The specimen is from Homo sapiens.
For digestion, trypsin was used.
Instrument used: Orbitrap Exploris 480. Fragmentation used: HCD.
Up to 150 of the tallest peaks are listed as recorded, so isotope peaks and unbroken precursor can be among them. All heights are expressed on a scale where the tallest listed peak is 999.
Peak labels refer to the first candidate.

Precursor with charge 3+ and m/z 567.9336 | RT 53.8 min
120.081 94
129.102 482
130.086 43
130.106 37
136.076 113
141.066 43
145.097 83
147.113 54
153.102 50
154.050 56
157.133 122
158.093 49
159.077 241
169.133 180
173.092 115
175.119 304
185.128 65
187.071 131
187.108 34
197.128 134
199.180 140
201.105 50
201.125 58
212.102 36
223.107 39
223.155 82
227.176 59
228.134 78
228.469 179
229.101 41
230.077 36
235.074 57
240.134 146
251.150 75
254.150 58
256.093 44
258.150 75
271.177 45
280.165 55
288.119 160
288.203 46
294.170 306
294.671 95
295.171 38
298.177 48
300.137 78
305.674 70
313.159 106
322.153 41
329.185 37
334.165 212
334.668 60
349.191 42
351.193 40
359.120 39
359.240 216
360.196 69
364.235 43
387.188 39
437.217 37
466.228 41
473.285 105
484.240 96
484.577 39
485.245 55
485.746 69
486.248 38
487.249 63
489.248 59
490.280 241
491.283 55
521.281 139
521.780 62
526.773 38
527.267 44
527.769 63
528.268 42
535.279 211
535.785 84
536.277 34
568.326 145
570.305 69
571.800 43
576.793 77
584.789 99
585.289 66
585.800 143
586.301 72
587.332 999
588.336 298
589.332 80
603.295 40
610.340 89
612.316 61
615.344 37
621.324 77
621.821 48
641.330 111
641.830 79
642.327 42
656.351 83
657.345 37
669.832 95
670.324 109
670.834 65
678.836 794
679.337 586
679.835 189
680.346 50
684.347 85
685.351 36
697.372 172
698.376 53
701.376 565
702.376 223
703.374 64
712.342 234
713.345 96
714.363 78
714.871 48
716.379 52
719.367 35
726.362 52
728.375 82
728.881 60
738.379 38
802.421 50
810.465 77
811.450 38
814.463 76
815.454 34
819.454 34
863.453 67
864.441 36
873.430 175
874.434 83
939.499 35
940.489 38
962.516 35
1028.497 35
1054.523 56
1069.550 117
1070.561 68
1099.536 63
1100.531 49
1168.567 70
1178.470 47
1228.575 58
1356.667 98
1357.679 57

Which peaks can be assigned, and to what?
y1	175.119
a2	159.077
y6	697.372
b2	187.071
y11++	641.330
y4	473.285
y10++	584.789
y5	610.340
y11++ isotope	641.830
y7	810.465
y5++	305.674
y10	1168.567
y3	360.196
y10++ isotope	585.289
y9++	527.769
y9	1054.523
y6 isotope	698.376
y1-NH3	158.093
b3-H2O	256.093
y9++ isotope	528.268
y11++ 2nd isotope	642.327
y6++	349.191
y8	939.499

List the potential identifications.
DASM(+15.99)LNDELSHINAR (almost certain)
Probably co-isolated: KEAGTKEEPVTADVINPMALR, 4+, precursor 568.05. Ions: y2 288.203, y3 359.240, b5 487.249, y4 490.280, y5 587.332, b6 615.344, y6 701.376, y7 814.463, b8 873.430, b10 1069.550, b13 1356.667